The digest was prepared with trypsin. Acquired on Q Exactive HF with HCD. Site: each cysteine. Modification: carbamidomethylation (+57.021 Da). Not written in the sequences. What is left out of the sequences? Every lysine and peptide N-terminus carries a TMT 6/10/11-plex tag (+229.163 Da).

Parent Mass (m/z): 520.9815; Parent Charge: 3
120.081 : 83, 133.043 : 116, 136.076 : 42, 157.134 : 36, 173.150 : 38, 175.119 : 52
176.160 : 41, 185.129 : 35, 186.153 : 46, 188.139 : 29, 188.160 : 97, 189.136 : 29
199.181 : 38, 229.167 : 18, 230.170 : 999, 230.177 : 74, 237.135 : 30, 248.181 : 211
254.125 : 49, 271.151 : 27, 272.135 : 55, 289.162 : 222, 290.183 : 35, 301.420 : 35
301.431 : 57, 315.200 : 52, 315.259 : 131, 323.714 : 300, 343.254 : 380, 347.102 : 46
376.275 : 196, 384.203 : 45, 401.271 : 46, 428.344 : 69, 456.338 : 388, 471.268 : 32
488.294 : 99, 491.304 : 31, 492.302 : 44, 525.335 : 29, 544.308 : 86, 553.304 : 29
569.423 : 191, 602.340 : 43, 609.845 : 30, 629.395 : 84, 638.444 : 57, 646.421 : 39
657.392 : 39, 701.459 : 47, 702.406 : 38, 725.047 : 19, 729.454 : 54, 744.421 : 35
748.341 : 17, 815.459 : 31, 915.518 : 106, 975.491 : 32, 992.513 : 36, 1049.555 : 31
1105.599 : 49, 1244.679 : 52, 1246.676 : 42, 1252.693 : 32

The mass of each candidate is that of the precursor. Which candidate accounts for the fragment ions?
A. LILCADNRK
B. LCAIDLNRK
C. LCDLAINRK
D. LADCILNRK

Candidate A. Ion matches (b and y): 12 for A, 6 for B, 6 for C and 6 for D.

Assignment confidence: 99%
Marked peaks:
* 376.275 = y1
* 646.421 = y3
* 323.714 = y3^2
* 992.513 = y6
* 1105.599 = y7
* 553.304 = y7^2
* 609.845 = y8^2
* 343.254 = b1
* 456.338 = b2
* 569.423 = b3
* 729.454 = b4
* 915.518 = b6
* 629.395 = y3-NH3
* 315.200 = y3-NH3^2
* 744.421 = y4-NH3
* 815.459 = y5-NH3
* 975.491 = y6-NH3
* 315.259 = a1
* 428.344 = a2
* 701.459 = a4
* 271.151 = NR internal
* 347.102 = CAD internal
* 133.043 = immonium C(cam)
* 230.170 = whole tag